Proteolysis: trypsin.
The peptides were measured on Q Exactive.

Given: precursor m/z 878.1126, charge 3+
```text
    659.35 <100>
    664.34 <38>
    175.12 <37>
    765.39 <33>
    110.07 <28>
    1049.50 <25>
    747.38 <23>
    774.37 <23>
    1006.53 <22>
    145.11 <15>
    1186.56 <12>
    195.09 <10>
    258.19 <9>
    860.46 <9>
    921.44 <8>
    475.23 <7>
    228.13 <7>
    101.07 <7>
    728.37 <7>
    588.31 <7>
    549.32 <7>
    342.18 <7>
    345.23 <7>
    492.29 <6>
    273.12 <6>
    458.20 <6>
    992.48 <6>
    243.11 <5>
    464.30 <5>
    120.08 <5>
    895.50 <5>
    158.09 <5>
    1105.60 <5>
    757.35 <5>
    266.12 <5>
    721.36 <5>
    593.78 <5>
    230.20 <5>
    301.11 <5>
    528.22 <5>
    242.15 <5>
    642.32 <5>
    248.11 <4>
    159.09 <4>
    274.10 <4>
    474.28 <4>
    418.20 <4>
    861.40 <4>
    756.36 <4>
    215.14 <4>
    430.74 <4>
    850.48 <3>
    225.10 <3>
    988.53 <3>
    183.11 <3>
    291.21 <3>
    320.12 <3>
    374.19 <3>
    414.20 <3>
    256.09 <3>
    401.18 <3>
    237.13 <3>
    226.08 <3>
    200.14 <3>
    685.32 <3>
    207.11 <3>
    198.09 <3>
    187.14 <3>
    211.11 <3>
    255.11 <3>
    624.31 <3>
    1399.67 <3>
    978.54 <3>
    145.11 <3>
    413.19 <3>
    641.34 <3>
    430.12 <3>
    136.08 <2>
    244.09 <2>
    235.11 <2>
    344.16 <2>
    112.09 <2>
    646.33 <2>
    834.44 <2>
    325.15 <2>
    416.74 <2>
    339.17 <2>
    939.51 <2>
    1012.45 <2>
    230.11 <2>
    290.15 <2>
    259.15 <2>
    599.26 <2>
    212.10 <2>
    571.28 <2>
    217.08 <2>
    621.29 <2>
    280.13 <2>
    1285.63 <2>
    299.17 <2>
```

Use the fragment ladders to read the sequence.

With m/z 878.1126 and charge 3+, the precursor has a neutral mass of 2631.316 Da.

Series: y; read from: C-terminus; start: water plus a proton (19.018):
y1 175.12: +156.10 = R
y2 290.15: +115.03 = D
y ion 418.20: +128.05 = a gap that could be Q, or A + G
y ion 475.23: +57.03 = G
y ion 588.31: +113.08 = L/I
y ion 659.35: +71.04 = A
y ion 774.37: +115.02 = tentatively D
y ion 921.44: +147.07 = F
y ion 992.48: +71.04 = A
y ion 1049.50: +57.02 = G
y ion 1186.56: +137.06 = H
y ion 1285.63: +99.07 = V
y ion 1399.67: +114.04 = N
From: last y ion; to: whole peptide (MH+); difference: 1232.65 = unidentified residues

The b series goes from the N-terminus, and its starting value is a proton (1.007):
b1 258.19: +257.18 = L/I with the terminal +144.10
b2 345.23: +87.04 = S
b3 492.29: +147.06 = F
b4 549.32: +57.03 = G
b5 664.34: +115.02 = D
b6 765.39: +101.05 = T
b8 1006.53: +241.14 = a gap that could be L/I + Q
b9 1105.60: +99.07 = V

The complement of y 1399.67 lies 128.06 from b 1105.60: Q

Sequence with mass gaps: (itraq4)-LSFGDT<241.14>VQNVHGAF<115.02>ALG<128.05>DR. Mass does not tell L from I, so L stands for either.

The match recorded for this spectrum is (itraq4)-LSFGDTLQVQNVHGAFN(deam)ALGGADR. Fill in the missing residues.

LQ accounts for the 241.14 gap (calc. 241.143).
N(deam) accounts for the 115.02 gap (calc. 115.027).
GA accounts for the 128.05 gap (calc. 128.059).
Its calculated mass is 2631.316 Da, and the precursor gives 2631.316.

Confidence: 99%
Matched peaks: 175.12 y1, 290.15 y2, 418.20 y4, 475.23 y5, 588.31 y6, 659.35 y7, 774.37 y8, 921.44 y9, 992.48 y10, 1049.50 y11, 1186.56 y12, 593.78 y12(2+), 1285.63 y13, 1399.67 y14, 258.19 b1, 345.23 b2, 492.29 b3, 549.32 b4, 664.34 b5, 765.39 b6, 1006.53 b8, 1105.60 b9, 158.09 y1-NH3, 273.12 y2-NH3, 344.16 y3-NH3, 401.18 y4-NH3, 458.20 y5-NH3, 571.28 y6-NH3, 641.34 y7-H2O, 642.32 y7-NH3, 756.36 y8-H2O, 757.35 y8-NH3, 474.28 b3-H2O, 646.33 b5-H2O, 747.38 b6-H2O, 860.46 b7-H2O, 988.53 b8-H2O, 230.20 a1, 464.30 a3, 978.54 a8, 187.14 int. TL-CO, 195.09 int. HG, 200.14 int. QV-CO, 207.11 int. SF-CO, 215.14 int. TL, 217.08 int. DT, 228.13 int. QV, 235.11 int. SF, 237.13 int. VH, 242.15 int. LQ, 243.11 int. QN, 244.09 int. GAD, 256.09 int. GDT-H2O, 266.12 int. HGA, 274.10 int. GDT, 299.17 int. ALGG, 301.11 int. GGAD, 320.12 int. FGD, 342.18 int. VQN, 413.19 int. HGAF, 101.07 imm Q, 110.07 imm H, 112.09 imm R-NH3, 120.08 imm F, 145.11 tag ion